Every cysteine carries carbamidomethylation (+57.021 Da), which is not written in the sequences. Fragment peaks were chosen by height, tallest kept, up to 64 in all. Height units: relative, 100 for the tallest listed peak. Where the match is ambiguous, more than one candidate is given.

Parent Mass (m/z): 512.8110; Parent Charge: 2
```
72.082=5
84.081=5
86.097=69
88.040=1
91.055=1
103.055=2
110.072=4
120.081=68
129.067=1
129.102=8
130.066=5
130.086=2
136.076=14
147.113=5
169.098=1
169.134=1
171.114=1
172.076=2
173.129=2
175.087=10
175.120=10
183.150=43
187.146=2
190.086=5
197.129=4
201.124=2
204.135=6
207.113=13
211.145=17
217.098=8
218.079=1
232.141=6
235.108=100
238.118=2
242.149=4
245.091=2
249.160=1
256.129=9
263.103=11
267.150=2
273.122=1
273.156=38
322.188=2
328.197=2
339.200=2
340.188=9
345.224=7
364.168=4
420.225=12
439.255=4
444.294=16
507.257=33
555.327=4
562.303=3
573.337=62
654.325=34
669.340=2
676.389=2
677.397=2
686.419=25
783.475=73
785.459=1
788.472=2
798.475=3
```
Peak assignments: 175.12 (y1) | 232.14 (y2) | 345.22 (y3) | 444.29 (y4) | 573.34 (y5) | 686.42 (y6) | 783.48 (y7) | 129.07 (b2) | 242.15 (b3) | 339.20 (b4) | 328.20 (y3-17) | 555.33 (y5-18) | 340.19 (int. PIE) | 439.26 (int. PIEV) | 72.08 (Imm-V) | 86.10 (Imm-L/I)
Proposed peptides:
- AGLPIEVLGR	secure, 99%
Mods: none
Formula: C46H81N13O13
Monoisotopic mass: 1023.6077 Da
Intensity explained: 38%
Measured neutral mass: 1023.607 Da
Residues whose order the peaks leave open: A1-G2

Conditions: Organism of origin: Verticillium dahliae JR2. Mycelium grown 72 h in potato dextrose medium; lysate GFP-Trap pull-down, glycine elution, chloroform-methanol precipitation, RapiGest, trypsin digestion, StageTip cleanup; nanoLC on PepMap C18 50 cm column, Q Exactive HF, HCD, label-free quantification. Conditions of this sample: strain: JR2; material: mycelium; medium: potato dextrose medium; time: 72 h growth; extract: GFP-Trap affinity pull-down. Enzymatic digestion was performed using trypsin. The mass spectrometer was Q Exactive HF. Charge deconvolution was applied to those fragments whose charge was readable.